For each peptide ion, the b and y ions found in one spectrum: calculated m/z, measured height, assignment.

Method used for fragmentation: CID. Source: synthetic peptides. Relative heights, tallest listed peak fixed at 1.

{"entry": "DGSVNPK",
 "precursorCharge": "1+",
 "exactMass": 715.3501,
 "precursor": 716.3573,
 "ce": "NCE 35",
 "ions": [[244.166, 0.270, "y2"], [260.088, 0.050, "b3"], [358.208, 0.250, "y3"], [359.156, 0.040, "b4"], [457.277, 0.070, "y4"], [473.199, 0.110, "b5"], [544.309, 0.040, "y5"], [570.252, 0.120, "b6"], [601.330, 1.000, "y6"]]}

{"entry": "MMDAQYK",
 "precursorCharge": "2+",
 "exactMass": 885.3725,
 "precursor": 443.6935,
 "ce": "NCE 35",
 "ions": [[263.088, 0.240, "b2"], [310.176, 0.030, "y2"], [378.115, 0.070, "b3"], [509.272, 0.080, "y4"], [577.211, 0.020, "b5"], [624.299, 1.000, "y5"], [740.274, 0.020, "b6"], [755.339, 0.420, "y6"]]}

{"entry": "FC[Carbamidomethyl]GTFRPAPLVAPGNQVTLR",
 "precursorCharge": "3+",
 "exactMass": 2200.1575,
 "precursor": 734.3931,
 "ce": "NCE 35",
 "ions": [[308.106, 0.020, "b2"], [389.251, 0.040, "y3"], [442.751, 0.530, "y8^2"], [469.221, 0.020, "b8^2"], [478.270, 0.200, "y9^2"], [488.319, 0.030, "y4"], [517.747, 0.010, "b9^2"], [527.804, 0.010, "y10^2"], [574.289, 0.100, "b10^2"], [616.378, 0.030, "y5"], [623.824, 0.380, "b11^2"], [632.872, 0.050, "y12^2"], [659.342, 1.000, "b12^2"], [668.391, 0.020, "y13^2"], [707.869, 0.060, "b13^2"], [716.917, 0.080, "y14^2"], [769.345, 0.020, "b6"], [787.442, 0.060, "y7"], [793.401, 0.020, "b15^2"], [794.968, 0.010, "y15^2"], [857.430, 0.040, "b16^2"], [866.398, 0.040, "b7"], [868.502, 0.040, "y16^2"], [884.495, 0.870, "y8"], [906.964, 0.020, "b17^2"], [919.026, 0.020, "y17^2"], [937.435, 0.040, "b8"], [947.536, 0.220, "y18^2"], [955.532, 0.140, "y9"], [957.488, 0.040, "b18^2"], [1014.030, 0.020, "b19^2"], [1027.552, 0.030, "y19^2"], [1054.600, 0.040, "y10"], [1147.572, 0.020, "b10"], [1246.640, 0.070, "b11"], [1317.677, 0.150, "b12"]]}

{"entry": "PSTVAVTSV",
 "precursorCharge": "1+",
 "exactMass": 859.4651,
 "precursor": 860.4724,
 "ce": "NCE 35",
 "ions": [[286.140, 0.030, "b3"], [306.166, 0.020, "y3"], [385.208, 0.100, "b4"], [405.234, 0.030, "y4"], [456.245, 0.440, "b5"], [476.271, 0.050, "y5"], [555.314, 1.000, "b6"], [575.340, 0.040, "y6"], [656.361, 0.420, "b7"], [676.388, 0.030, "y7"], [743.393, 0.420, "b8"]]}

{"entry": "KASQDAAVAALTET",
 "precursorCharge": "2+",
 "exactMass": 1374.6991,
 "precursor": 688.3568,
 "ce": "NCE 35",
 "ions": [[249.108, 0.055, "y2"], [350.156, 0.274, "y3"], [415.230, 0.068, "b4"], [421.722, 0.014, "b9^2"], [457.241, 0.123, "b10^2"], [463.240, 0.260, "y4"], [513.783, 0.301, "b11^2"], [530.257, 0.068, "b5"], [534.277, 0.260, "y5"], [564.306, 0.452, "b12^2"], [601.294, 0.151, "b6"], [605.314, 0.616, "y6"], [628.828, 0.918, "b13^2"], [672.331, 0.260, "b7"], [704.383, 0.137, "y7"], [771.400, 0.891, "b8"], [775.420, 0.068, "y8"], [842.437, 0.521, "b9"], [846.457, 0.041, "y9"], [913.474, 0.767, "b10"], [961.484, 0.027, "y10"], [1026.558, 1.000, "b11"], [1127.605, 0.425, "b12"], [1176.574, 0.014, "y12"]]}

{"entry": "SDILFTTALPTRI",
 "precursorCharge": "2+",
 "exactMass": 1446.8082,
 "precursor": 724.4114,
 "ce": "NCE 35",
 "ions": [[288.203, 0.010, "y2"], [316.150, 0.030, "b3"], [429.234, 0.040, "b4"], [486.303, 1.000, "y4"], [576.303, 0.080, "b5"], [599.388, 0.340, "y5"], [658.864, 0.250, "b12^2"], [670.425, 0.130, "y6"], [677.350, 0.040, "b6"], [771.472, 0.100, "y7"], [778.398, 0.040, "b7"], [849.435, 0.180, "b8"], [872.520, 0.180, "y8"], [962.519, 0.490, "b9"], [1019.588, 0.120, "y9"], [1132.672, 0.030, "y10"]]}

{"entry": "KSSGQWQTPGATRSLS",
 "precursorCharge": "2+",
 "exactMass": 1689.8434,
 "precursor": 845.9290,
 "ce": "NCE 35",
 "ions": [[360.188, 0.020, "b4"], [462.267, 0.030, "y4"], [488.246, 0.020, "b5"], [529.257, 0.010, "b10^2"], [563.315, 0.090, "y5"], [564.775, 0.020, "b11^2"], [634.352, 0.030, "y6"], [674.326, 0.070, "b6"], [691.373, 0.070, "y7"], [693.350, 0.080, "b13^2"], [736.866, 0.050, "b14^2"], [738.365, 0.020, "y14^2"], [781.882, 0.040, "y15^2"], [788.426, 1.000, "y8"], [793.408, 0.280, "b15^2"], [802.384, 0.160, "b7"], [889.474, 0.410, "y9"], [903.432, 0.200, "b8"], [1000.485, 0.120, "b9"], [1017.532, 0.200, "y10"], [1057.506, 0.010, "b10"], [1128.543, 0.040, "b11"], [1203.612, 0.230, "y11"], [1229.591, 0.010, "b12"], [1331.670, 0.020, "y12"], [1388.692, 0.060, "y13"], [1475.724, 0.080, "y14"], [1562.756, 0.100, "y15"]]}

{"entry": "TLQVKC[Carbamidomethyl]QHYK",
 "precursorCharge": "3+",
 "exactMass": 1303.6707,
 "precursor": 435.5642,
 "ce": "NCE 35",
 "ions": [[215.139, 0.150, "b2"], [310.176, 0.020, "y2"], [343.198, 0.040, "b3"], [368.166, 0.020, "y5^2"], [429.729, 0.280, "b7^2"], [481.747, 0.210, "y7^2"], [498.258, 0.020, "b8^2"], [545.777, 1.000, "y8^2"], [579.790, 0.040, "b9^2"], [602.319, 0.120, "y9^2"], [735.324, 0.020, "y5"]]}